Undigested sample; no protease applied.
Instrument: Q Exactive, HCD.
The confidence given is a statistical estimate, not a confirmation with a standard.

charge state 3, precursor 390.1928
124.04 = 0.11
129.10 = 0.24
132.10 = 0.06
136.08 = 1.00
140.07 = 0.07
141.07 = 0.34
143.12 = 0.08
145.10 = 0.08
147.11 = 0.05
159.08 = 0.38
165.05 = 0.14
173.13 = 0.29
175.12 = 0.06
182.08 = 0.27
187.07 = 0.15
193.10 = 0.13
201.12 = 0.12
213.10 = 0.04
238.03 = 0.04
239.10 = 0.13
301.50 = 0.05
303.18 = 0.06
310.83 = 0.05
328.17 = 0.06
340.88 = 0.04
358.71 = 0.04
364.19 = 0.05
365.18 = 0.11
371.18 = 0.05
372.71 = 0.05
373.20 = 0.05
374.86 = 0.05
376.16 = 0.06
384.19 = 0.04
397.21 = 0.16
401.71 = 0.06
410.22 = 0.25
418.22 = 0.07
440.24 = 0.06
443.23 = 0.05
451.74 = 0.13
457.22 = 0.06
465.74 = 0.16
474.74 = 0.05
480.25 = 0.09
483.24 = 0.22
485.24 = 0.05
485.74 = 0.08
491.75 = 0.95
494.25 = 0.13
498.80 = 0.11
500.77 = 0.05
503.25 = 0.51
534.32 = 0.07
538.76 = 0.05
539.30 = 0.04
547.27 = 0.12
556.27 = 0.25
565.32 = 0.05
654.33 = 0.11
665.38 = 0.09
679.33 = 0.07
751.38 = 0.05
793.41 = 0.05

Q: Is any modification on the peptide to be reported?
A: No, there is none to report.

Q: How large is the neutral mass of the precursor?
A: The expression (m/z − 1.00728) × 3 evaluates to 1167.557 Da.

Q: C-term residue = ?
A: Y, tyrosine.

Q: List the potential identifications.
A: GEFRFRHGY
Reliability: confident

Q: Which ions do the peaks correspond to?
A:
mz,ion
182.08,y1
239.10,y2
376.16,y3
679.33,y5
418.22,y6^2
491.75,y7^2
328.17,y7^3
556.27,y8^2
371.18,y8^3
187.07,b2
793.41,b6
397.21,b6^2
465.74,b7^2
494.25,b8^2
483.24,y7-NH3^2
547.27,y8-H2O^2
457.22,b7-NH3^2
485.24,b8-H2O^2
485.74,b8-NH3^2
159.08,a2
384.19,precursor-H2O^3
136.08,imm(Y)